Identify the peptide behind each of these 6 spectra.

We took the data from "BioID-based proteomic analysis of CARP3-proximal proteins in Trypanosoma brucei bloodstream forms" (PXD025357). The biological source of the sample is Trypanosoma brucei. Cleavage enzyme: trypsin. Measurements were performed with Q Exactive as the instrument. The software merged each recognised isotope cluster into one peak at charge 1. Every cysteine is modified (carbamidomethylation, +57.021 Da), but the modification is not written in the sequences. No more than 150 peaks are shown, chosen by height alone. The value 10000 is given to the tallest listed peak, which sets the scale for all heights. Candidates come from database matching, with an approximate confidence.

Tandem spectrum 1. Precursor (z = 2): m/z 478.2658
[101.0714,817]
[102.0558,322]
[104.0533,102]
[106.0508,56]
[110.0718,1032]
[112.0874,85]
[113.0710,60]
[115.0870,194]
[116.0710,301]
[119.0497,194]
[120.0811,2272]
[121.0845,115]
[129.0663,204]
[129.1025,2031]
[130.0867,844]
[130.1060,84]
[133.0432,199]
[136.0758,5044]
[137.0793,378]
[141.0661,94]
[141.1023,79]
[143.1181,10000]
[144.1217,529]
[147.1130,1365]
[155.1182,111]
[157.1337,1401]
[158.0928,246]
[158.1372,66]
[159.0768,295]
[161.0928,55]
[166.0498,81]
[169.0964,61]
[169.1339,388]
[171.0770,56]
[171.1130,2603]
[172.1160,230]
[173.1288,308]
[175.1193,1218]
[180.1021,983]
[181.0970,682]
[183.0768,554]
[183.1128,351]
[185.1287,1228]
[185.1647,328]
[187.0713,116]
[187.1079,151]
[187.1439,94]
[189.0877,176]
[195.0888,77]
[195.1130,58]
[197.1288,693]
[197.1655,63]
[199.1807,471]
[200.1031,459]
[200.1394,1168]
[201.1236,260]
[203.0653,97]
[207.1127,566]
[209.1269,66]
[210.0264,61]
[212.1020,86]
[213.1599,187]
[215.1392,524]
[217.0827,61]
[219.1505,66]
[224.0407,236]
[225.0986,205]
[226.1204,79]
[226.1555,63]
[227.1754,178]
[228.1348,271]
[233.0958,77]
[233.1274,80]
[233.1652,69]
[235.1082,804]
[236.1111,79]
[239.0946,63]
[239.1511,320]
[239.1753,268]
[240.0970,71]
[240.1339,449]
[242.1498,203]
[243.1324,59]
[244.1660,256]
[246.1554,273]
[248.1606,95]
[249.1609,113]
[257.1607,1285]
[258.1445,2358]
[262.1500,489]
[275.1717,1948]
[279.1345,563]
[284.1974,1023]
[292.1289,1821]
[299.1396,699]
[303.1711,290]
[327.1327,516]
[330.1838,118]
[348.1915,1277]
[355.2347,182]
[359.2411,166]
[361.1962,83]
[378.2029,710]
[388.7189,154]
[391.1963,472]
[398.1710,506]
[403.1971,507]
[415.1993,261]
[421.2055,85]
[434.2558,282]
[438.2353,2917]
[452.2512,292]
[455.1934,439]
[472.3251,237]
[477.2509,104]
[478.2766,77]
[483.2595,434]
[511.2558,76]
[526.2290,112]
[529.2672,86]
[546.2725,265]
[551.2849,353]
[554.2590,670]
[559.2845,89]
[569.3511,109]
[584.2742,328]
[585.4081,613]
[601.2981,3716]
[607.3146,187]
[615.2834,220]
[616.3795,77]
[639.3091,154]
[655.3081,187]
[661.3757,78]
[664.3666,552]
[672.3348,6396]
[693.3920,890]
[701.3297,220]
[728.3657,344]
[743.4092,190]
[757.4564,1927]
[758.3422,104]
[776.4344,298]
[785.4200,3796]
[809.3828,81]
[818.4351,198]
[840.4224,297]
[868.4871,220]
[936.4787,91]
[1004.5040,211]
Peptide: GIIAYYQK (firm)
Molecular formula: C46H70N10O12
Mass error: -0.4 ppm
Matched intensity: 64%
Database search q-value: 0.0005
Species: Trypanosoma brucei
Precursor neutral mass: 954.517 Da
Peak identities:
- 101.07: imm. Q
- 129.10: y1-H2O
- 130.09: y1-NH3
- 130.11: y1-H2O 13C
- 136.08: imm. Y
- 137.08: imm. Y 13C
- 143.12: a2
- 144.12: a2 13C
- 147.11: y1
- 157.13: IA-CO internal
- 158.14: IA-CO internal 13C
- 171.11: b2
- 172.12: b2 13C
- 185.13: IA internal
- 199.18: II-CO internal
- 207.11: AY-CO internal
- 227.18: II internal
- 235.11: AY internal
- 236.11: AY internal 13C
- 257.16: y2-H2O
- 258.14: y2-NH3
- 275.17: y2
- 284.20: b3
- 292.13: YQ internal
- 299.14: YY-CO internal
- 327.13: YY internal
- 348.19: IAY internal
- 355.23: b4
- 398.17: AYY internal
- 421.21: y3-NH3
- 438.24: y3
- 455.19: YYQ internal
- 511.26: IAYY internal
- 526.23: AYYQ internal
- 584.27: y4-NH3
- 601.30: y4
- 655.31: y5-NH3
- 672.33: y5
- 785.42: y6

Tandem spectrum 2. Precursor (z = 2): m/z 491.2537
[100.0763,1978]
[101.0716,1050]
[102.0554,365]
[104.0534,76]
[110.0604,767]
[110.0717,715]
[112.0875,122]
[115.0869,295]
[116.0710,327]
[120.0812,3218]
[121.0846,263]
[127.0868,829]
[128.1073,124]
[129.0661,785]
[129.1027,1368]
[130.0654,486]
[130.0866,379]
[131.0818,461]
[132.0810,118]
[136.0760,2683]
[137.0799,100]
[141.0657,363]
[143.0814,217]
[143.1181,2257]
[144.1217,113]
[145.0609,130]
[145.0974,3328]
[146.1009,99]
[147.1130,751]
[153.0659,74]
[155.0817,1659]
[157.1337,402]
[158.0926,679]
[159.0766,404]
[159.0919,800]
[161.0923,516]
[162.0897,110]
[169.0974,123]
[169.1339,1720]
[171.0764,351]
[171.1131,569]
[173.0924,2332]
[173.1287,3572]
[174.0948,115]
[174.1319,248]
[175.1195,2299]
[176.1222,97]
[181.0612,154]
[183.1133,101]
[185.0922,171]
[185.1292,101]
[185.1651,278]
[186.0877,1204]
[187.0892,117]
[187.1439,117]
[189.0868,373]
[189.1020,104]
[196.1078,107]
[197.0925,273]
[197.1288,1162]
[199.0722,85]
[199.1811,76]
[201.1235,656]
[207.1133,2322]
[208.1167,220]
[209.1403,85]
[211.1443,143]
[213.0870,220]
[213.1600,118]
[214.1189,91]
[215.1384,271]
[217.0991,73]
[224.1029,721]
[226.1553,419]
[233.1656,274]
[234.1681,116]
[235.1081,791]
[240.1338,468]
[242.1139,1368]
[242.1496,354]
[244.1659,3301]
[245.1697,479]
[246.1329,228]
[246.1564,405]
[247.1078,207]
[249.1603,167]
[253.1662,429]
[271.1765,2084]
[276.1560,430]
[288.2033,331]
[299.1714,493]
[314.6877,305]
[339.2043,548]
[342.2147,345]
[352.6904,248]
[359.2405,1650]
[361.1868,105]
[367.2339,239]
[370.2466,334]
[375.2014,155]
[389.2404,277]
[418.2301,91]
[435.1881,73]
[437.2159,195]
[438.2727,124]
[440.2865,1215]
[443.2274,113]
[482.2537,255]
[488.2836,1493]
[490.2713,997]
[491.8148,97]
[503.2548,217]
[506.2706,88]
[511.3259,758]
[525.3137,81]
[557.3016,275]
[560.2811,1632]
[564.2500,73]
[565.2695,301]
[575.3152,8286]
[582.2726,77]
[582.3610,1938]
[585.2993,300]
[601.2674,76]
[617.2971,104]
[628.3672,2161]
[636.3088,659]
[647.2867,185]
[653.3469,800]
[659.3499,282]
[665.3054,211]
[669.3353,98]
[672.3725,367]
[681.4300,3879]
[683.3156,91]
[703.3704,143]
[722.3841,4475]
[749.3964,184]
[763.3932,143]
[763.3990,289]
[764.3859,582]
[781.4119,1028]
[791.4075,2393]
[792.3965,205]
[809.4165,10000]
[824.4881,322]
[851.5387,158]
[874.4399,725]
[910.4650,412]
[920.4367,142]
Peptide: ATSFSEALR (firm)
Molecular formula: C42H68N12O15
Mass error: +0.1 ppm
Matched intensity: 47%
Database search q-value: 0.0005
Species: Trypanosoma brucei
Precursor neutral mass: 980.493 Da
Peak identities:
- 102.06: imm. E
- 112.09: imm. R-NH3
- 120.08: imm. F
- 121.08: imm. F 13C
- 145.10: a2
- 146.10: a2 13C
- 155.08: b2-H2O
- 157.13: AL-CO internal
- 158.09: y1-NH3
- 161.09: TS-CO internal
- 171.08: TS-H2O internal
- 173.09: b2
- 174.09: b2 13C
- 175.12: y1
- 176.12: y1 13C
- 185.13: AL internal
- 189.09: TS internal
- 207.11: SF-CO internal
- 208.12: SF-CO internal 13C
- 217.10: SF-H2O internal
- 235.11: SF internal
- 242.11: b3-H2O
- 271.18: y2-NH3
- 288.20: y2
- 342.21: y3-NH3
- 352.69: y6-H2O²⁺
- 359.24: y3
- 435.19: FSEA internal
- 482.25: p-H2O²⁺
- 488.28: y4
- 557.30: y5-H2O
- 575.32: y5
- 722.38: y6
- 791.41: y7-H2O
- 792.40: y7-NH3
- 809.42: y7
- 910.47: y8

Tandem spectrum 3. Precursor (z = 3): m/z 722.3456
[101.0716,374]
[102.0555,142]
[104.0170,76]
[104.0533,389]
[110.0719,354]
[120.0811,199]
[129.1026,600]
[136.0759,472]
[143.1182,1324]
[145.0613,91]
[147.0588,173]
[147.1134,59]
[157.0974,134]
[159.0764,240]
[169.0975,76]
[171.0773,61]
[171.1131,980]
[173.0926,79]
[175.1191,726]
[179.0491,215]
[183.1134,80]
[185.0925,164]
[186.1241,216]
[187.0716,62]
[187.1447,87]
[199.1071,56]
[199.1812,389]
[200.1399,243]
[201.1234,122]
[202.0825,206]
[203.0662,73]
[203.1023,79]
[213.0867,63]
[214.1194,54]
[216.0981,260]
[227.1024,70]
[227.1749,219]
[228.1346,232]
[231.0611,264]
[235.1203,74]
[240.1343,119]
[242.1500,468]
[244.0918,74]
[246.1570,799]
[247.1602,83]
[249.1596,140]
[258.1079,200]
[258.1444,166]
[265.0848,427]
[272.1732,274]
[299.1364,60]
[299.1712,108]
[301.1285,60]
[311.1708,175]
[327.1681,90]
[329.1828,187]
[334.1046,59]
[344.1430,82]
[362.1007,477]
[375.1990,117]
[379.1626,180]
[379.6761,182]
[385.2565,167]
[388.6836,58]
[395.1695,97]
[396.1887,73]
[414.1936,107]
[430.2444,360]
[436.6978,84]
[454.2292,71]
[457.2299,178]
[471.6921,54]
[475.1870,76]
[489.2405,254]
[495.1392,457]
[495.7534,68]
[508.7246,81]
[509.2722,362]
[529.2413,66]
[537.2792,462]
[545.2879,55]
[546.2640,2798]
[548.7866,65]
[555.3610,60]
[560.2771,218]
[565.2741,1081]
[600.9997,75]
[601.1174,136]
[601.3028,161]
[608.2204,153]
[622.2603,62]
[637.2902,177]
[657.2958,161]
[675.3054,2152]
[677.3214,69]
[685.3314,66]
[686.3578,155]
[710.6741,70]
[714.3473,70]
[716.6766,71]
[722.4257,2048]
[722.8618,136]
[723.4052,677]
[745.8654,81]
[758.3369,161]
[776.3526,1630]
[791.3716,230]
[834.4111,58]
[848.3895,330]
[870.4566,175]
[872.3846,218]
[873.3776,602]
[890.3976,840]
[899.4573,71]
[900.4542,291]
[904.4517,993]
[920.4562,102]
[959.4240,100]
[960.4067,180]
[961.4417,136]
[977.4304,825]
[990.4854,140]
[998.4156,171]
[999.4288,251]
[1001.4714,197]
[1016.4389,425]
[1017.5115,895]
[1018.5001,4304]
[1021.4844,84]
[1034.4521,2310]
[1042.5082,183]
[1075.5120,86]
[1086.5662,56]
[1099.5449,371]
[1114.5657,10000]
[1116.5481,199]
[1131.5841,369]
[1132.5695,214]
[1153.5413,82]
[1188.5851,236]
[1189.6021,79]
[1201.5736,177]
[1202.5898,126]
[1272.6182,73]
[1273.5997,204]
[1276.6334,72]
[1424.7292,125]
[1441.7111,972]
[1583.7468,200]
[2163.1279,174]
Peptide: GIQEHPELNIGSNTEGNEAR (firm)
Molecular formula: C88H141N29O35
Mass error: +0.2 ppm
Matched intensity: 67%
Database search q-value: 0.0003
Species: Trypanosoma brucei
Precursor neutral mass: 2164.015 Da
Peak identities:
- 101.07: imm. Q
- 102.06: imm. E
- 110.07: imm. H
- 143.12: a2
- 145.06: GS internal
- 159.08: EG-CO internal
- 171.11: b2
- 175.12: y1
- 187.07: EG internal
- 199.11: PE-CO internal
- 200.14: LN-CO internal
- 202.08: SN internal
- 216.10: NT internal
- 227.10: PE internal
- 228.13: LN internal
- 235.12: HP internal
- 240.13: IGS-H2O internal
- 242.15: IQ internal
- 244.09: NE internal
- 246.16: y2
- 247.16: y2 13C
- 258.11: QE internal
- 258.14: IGS internal
- 299.17: b3
- 375.20: y3
- 379.68: y7-H2O²⁺
- 388.68: y7²⁺
- 395.17: QEH internal
- 396.19: b7²⁺
- 436.70: y8-H2O²⁺
- 454.23: PELN internal
- 489.24: y4
- 508.72: y10-H2O²⁺
- 529.24: y5-NH3
- 537.28: a5
- 546.26: y5
- 565.27: b5
- 657.30: y6-H2O
- 675.31: y6
- 716.68: p-NH3³⁺
- 745.87: b14²⁺
- 758.34: y7-H2O
- 776.35: y7
- 791.37: b7
- 872.38: y8-H2O
- 873.38: y8-NH3
- 890.40: y8
- 904.45: b8
- 959.42: y9-H2O
- 960.41: y9-NH3
- 977.43: y9
- 1001.47: b9-NH3
- 1016.44: y10-H2O
- 1018.50: b9
- 1034.45: y10
- 1114.57: b10-NH3
- 1131.58: b10
- 1583.75: y15-NH3

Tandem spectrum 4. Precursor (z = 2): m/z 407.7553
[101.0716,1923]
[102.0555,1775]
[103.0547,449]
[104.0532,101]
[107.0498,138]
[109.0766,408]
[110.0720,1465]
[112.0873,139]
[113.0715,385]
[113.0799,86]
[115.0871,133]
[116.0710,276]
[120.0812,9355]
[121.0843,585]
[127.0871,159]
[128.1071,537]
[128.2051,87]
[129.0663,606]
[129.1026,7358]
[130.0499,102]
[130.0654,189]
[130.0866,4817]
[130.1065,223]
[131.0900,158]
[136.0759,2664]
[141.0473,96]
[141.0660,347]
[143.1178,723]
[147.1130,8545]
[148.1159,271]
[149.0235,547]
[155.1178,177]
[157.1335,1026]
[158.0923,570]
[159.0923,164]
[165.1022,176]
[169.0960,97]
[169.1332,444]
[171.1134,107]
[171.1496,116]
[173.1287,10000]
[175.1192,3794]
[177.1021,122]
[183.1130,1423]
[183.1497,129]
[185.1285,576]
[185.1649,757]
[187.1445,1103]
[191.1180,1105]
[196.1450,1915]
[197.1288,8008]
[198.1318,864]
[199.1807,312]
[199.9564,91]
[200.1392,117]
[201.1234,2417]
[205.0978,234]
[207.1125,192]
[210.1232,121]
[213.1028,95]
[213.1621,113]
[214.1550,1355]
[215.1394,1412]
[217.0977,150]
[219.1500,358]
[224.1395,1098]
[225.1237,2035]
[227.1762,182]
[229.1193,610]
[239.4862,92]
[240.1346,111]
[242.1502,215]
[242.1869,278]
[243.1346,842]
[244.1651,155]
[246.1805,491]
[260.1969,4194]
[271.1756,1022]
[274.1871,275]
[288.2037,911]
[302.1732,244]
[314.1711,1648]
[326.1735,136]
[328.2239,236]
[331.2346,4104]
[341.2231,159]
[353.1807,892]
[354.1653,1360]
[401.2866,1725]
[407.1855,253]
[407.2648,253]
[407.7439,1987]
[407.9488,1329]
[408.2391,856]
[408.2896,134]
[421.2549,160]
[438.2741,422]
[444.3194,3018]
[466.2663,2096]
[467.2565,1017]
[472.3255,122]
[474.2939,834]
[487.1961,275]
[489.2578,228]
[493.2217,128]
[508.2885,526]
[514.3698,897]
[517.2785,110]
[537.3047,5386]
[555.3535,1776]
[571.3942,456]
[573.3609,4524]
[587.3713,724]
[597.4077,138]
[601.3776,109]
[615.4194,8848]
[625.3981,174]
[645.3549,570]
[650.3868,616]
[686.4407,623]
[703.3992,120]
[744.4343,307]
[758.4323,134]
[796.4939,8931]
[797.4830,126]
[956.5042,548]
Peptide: QLELALK (firm)
Molecular formula: C37H67N9O11
Mass error: +0.1 ppm
Matched intensity: 38%
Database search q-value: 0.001
Species: Trypanosoma brucei
Precursor neutral mass: 813.496 Da
Peak identities:
- 101.07: a1
- 102.06: imm. E
- 129.10: y1-H2O
- 130.09: y1-NH3
- 131.09: y1-NH3 13C
- 147.11: y1
- 148.12: y1 13C
- 214.16: a2
- 224.14: b2-H2O
- 225.12: b2-NH3
- 242.15: b2
- 242.19: y2-H2O
- 260.20: y2
- 314.17: ELA internal
- 331.23: y3
- 353.18: b3-H2O
- 354.17: b3-NH3
- 444.32: y4
- 466.27: b4-H2O
- 537.30: b5-H2O
- 555.35: y5-H2O
- 573.36: y5
- 650.39: b6-H2O
- 686.44: y6

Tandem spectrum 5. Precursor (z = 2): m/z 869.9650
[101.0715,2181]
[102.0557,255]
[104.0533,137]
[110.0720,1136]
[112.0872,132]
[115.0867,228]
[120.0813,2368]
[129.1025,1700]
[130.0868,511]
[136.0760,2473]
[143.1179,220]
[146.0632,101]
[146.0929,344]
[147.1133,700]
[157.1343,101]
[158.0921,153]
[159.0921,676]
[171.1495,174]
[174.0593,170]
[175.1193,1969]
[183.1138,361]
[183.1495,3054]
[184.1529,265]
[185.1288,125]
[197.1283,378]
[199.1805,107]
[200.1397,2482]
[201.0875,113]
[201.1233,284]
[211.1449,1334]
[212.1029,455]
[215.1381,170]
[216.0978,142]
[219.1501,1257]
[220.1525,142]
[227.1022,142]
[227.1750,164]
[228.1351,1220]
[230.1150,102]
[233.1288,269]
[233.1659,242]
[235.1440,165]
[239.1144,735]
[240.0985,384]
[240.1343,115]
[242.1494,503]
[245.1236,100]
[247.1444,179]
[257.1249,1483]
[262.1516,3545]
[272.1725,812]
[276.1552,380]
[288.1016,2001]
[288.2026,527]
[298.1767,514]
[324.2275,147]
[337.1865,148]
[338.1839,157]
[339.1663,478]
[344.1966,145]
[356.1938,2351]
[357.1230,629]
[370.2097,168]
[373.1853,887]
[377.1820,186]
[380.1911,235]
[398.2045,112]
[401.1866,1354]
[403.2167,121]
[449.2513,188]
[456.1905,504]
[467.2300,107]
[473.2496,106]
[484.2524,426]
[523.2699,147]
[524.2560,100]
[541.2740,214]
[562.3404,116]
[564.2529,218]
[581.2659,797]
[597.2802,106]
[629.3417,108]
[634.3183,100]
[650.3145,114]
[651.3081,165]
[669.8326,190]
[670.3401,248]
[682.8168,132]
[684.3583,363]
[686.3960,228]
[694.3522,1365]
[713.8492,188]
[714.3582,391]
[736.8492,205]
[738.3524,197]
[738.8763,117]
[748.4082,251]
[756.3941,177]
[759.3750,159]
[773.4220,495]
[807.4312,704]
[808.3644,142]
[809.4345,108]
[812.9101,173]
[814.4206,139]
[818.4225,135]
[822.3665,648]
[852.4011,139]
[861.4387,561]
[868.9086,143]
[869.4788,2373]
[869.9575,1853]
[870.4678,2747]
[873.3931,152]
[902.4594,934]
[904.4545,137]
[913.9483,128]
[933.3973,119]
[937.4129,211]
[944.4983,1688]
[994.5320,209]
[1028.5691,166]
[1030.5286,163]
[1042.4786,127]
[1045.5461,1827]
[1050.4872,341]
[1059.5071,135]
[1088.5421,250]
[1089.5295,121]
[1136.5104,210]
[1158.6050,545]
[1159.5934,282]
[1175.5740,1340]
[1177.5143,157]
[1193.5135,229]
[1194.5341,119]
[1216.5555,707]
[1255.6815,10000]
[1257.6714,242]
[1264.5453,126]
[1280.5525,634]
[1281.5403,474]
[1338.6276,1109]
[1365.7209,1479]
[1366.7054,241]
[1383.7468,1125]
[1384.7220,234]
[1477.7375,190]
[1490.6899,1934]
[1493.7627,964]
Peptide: NLQQPITHILGFDSR (firm)
Molecular formula: C77H123N23O23
Mass error: -0.4 ppm
Matched intensity: 50%
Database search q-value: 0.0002
Species: Trypanosoma brucei
Precursor neutral mass: 1737.915 Da
Peak identities:
- 101.07: imm. Q
- 110.07: imm. H
- 112.09: imm. R-NH3
- 120.08: imm. F
- 158.09: y1-NH3
- 175.12: y1
- 183.15: PI-CO internal
- 184.15: PI-CO internal 13C
- 197.13: IT-H2O internal
- 199.18: IL-CO internal
- 200.14: a2
- 211.14: PI internal
- 215.14: IT internal
- 227.18: IL internal
- 228.14: b2
- 239.11: TH internal
- 242.15: LQ internal
- 245.12: y2-NH3
- 257.12: QQ internal
- 262.15: y2
- 338.18: b3-H2O
- 339.17: b3-NH3
- 356.19: b3
- 370.21: LQQ internal
- 377.18: y3
- 449.25: PITH internal
- 467.23: b4-NH3
- 484.25: b4
- 523.27: y9²⁺
- 581.27: y5
- 694.35: y6
- 807.43: y7
- 944.50: y8
- 1045.55: y9
- 1255.68: y11
- 1365.72: y12-H2O
- 1366.71: y12-NH3
- 1383.75: y12

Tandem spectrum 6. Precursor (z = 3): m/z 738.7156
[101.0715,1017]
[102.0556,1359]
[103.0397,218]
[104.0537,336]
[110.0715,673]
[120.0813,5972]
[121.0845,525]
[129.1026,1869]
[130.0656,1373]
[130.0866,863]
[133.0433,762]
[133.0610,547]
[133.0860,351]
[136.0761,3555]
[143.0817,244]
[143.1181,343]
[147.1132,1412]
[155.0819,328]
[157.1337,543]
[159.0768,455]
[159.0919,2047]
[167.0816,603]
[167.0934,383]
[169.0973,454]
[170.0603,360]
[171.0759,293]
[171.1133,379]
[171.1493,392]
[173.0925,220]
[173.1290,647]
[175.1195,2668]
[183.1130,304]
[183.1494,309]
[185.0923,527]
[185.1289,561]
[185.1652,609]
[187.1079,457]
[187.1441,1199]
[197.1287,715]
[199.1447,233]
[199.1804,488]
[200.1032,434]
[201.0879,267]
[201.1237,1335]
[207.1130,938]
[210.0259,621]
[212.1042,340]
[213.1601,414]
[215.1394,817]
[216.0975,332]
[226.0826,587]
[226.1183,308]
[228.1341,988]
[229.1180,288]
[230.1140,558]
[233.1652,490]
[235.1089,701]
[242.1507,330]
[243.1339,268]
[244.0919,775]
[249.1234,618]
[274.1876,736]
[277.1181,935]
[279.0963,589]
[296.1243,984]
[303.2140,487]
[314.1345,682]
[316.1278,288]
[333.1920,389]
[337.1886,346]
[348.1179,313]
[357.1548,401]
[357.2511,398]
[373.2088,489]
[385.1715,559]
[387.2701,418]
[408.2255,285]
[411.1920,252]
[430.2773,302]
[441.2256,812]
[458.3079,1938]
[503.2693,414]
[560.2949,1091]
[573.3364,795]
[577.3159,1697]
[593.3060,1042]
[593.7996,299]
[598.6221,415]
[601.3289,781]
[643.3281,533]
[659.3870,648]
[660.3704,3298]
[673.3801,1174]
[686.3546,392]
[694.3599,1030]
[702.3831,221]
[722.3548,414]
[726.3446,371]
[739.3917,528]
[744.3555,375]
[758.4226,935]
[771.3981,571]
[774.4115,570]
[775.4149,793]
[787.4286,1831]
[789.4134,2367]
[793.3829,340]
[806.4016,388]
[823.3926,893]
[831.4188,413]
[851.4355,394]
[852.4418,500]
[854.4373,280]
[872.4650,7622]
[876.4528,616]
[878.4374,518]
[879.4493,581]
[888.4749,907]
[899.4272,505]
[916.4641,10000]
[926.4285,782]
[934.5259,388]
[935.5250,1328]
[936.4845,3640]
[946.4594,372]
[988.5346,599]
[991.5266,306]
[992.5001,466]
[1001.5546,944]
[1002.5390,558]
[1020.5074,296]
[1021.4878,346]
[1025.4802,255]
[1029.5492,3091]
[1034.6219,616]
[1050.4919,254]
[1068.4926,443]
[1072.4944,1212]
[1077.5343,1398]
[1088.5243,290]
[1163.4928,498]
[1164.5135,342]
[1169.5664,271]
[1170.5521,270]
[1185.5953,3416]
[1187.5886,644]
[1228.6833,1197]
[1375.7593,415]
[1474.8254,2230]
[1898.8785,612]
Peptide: RQAFGINELPSEPPTPFWK (firm)
Molecular formula: C104H152N26O28
Mass error: -0.9 ppm
Matched intensity: 39%
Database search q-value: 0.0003
Species: Trypanosoma brucei
Precursor neutral mass: 2213.125 Da
Peak identities:
- 101.07: imm. Q
- 102.06: imm. E
- 120.08: imm. F
- 121.08: imm. F 13C
- 129.10: y1-H2O
- 130.09: y1-NH3
- 147.11: y1
- 159.09: imm. W
- 243.13: b4-H2O²⁺
- 296.12: PSE-H2O internal
- 314.13: PSE internal
- 333.19: y2
- 503.27: b4
- 560.29: b5
- 577.32: y4
- 593.31: y10²⁺
- 673.38: b6
- 775.41: y6
- 787.43: b7
- 872.47: y7
- 888.47: a8
- 916.46: b8
- 1001.55: a9
- 1020.51: y18-H2O²⁺
- 1029.55: b9
- 1185.60: y10